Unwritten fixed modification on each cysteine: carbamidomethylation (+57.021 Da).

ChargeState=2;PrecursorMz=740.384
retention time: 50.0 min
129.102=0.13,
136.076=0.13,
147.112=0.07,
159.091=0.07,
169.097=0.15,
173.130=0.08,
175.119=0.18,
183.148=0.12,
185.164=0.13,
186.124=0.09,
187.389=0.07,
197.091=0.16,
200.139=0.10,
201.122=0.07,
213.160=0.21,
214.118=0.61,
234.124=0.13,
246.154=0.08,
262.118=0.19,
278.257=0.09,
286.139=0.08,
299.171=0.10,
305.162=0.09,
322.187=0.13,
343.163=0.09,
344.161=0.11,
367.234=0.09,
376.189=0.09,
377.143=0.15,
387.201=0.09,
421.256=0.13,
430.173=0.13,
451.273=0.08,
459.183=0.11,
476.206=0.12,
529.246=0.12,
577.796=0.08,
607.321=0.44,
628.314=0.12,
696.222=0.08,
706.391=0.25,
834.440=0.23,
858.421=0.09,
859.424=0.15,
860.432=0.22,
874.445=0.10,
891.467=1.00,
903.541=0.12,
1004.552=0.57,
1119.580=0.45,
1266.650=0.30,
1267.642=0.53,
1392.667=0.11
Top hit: VNFDLGQVGEVFR [99%]
Elemental formula: C67H102N18O20
Calculated monoisotopic mass: 1478.7518 Da
Cleavages seen: 10 of 12
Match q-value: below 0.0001
Organism: Saccharomyces cerevisiae
Measured neutral mass: 1478.753 Da
Residues the ladder does not order: V1-N2, G9-E10
Fragment annotation: {"175.119": "y1", "186.124": "a2", "197.091": "b2-17", "214.118": "b2", "234.124": "int NF-28", "262.118": "int NF", "286.139": "int DLG", "299.171": "int LGQ", "305.162": "y2-17", "322.187": "y2", "344.161": "b3-17", "376.189": "int FDL", "377.143": "int NFD", "421.256": "y3", "459.183": "b4-17", "607.321": "y5", "628.314": "b6-18", "706.391": "y6", "834.440": "y7", "874.445": "y8-17", "891.467": "y8", "1004.552": "y9", "1119.580": "y10", "1266.650": "y11"}

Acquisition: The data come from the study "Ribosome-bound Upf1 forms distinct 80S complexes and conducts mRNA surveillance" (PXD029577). The sample comes from Saccharomyces cerevisiae. Recorded for this sample: method: Orbitrap Fusion Lumos, C-terminal FLAG tag dataset. Enzyme: trypsin.